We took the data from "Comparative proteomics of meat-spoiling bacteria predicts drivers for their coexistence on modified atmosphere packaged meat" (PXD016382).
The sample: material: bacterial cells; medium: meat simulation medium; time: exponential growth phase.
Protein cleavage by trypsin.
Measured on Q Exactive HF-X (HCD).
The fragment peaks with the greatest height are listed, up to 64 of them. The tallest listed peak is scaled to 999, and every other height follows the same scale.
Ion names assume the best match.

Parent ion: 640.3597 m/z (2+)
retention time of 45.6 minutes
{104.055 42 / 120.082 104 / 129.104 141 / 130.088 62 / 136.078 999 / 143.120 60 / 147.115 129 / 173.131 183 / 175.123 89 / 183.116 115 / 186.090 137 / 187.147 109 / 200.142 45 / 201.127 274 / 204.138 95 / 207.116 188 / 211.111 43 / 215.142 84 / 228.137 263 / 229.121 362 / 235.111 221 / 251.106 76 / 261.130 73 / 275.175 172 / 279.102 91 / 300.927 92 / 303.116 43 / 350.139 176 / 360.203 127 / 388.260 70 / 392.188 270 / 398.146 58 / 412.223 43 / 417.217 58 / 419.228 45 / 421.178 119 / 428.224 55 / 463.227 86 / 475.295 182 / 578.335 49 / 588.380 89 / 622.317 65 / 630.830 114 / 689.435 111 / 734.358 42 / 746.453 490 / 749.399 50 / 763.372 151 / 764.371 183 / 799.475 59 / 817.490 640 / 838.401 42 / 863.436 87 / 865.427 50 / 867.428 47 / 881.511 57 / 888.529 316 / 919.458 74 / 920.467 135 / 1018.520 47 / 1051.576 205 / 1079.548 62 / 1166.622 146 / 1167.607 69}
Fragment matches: 147.12 y1, 204.14 y2, 275.18 y3, 388.26 y4, 475.30 y5, 588.38 y6, 689.44 y7, 746.45 y8, 817.49 y9, 888.53 y10, 1166.62 y12, 229.12 b2, 392.19 b3, 463.23 b4, 129.10 y1-H2O, 130.09 y1-NH3, 799.48 y9-H2O, 211.11 b2-H2O, 201.13 a2, 187.15 internal TI-CO, 207.12 internal YA-CO, 215.14 internal TI, 235.11 internal YA, 251.11 internal DY-CO, 279.10 internal DY, 350.14 internal DYA, 421.18 internal DYAA, 136.08 imm. Y
ID: IDYAAGTISIAGK
Posterior probability: 0.99
Mods: none | Chemical formula: C57H94N14O19 | Calculated mass: 1278.6820 Da | Intensity explained: 65% | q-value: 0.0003 | Organism: Brochothrix thermosphacta | Stretches of unproven order: none